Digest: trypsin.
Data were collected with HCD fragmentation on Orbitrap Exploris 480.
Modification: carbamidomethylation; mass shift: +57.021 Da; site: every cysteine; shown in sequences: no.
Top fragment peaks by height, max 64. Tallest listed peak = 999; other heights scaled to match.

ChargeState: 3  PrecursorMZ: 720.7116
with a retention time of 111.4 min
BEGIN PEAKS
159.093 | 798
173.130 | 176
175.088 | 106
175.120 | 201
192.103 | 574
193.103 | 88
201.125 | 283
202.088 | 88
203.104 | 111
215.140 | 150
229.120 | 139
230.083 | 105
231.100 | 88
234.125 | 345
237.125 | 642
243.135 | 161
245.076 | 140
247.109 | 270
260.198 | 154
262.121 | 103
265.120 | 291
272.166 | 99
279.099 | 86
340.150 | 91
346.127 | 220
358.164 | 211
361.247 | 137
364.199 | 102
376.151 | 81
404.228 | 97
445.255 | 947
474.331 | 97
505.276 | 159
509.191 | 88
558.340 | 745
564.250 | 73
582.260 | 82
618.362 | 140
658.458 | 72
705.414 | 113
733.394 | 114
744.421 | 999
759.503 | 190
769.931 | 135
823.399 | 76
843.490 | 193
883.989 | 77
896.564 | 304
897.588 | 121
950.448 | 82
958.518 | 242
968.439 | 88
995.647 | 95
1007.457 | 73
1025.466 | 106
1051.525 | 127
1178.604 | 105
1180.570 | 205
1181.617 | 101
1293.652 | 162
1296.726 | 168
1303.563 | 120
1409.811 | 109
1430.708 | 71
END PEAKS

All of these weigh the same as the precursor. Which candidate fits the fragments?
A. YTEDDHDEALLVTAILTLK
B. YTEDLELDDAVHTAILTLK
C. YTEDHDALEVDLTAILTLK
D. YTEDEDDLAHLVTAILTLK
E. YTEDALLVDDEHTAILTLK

Answer: B
b and y ions matched in the spectrum: 8 for A, 13 for B, 8 for C, 8 for D and 9 for E.

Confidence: 99%
Fragment ions: 237.125: a2, 247.109: b2-H2O, 260.198: y2, 265.120: b2, 340.150: int. EDL-H2O, 346.127: int. TED, 358.164: int. EDL, 361.247: y3, 376.151: b3-H2O, 474.331: y4, 509.191: b4, 658.458: y6, 705.414: y13++, 759.503: y7, 769.931: y14++, 883.989: y16++, 896.564: y8, 1296.726: y12, 1409.811: y13
Probably mixed in: NFELNIHLEGNFDLTGATR, charge 3, m/z 721.03; its peaks: 175.120: y1, 262.121: b2, 404.228: y4, 505.276: y5, 618.362: y6, 733.394: y7, 1051.525: y10, 1180.570: y11, 1293.652: y12, 1430.708: y13